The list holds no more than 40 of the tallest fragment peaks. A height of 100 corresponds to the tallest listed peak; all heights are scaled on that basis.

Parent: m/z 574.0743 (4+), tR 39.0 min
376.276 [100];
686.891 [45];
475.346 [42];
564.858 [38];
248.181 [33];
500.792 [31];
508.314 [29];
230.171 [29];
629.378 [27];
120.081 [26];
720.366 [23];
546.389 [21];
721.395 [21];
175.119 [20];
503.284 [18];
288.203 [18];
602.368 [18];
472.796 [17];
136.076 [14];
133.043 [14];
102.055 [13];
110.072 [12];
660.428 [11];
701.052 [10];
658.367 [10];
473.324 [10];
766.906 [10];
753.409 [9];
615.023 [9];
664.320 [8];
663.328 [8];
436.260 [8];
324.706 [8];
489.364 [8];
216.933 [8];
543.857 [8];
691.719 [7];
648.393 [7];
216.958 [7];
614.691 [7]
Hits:
1) (+229.16)-K(+229.16)LEDAIEDC(+57.02)TNAVK(+229.16) | 99%
PTMs: a TMT 6/10/11-plex tag on the N-terminus, a TMT 6/10/11-plex tag on K1, carbamidomethylation on C9 and a TMT 6/10/11-plex tag on K14
Molecular formula: C90[13C]12H172N21[15N]3O32S
Calculated monoisotopic mass: 2292.2604 Da
Mass error: +3.4 ppm
Intensity explained: 49%
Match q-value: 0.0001
Protein match: DnaJ homolog subfamily C member 7 (Dnajc7, A0A0G2K435)
Measured neutral mass: 2292.268 Da
Order not shown by the fragments: K1-D4, N11-A12
Ion assignments: 102.06: imm(E), 133.04: imm(C(cam)), 230.17: cleaved tag, 376.28: y1, 472.80: b4^2, 475.35: y2, 508.31: b5^2, 564.86: b6^2, 629.38: b7^2, 660.43: y4, 686.89: b8^2, 766.91: b9^2

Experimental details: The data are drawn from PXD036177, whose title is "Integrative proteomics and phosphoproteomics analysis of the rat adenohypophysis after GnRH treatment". This one is from Rattus norvegicus. The sample: material: adenohypophysis; multiplexed conditions: negative control and GnRH (gonadorelin) treated. Digestion protease: trypsin. Measured on Q Exactive HF (HCD).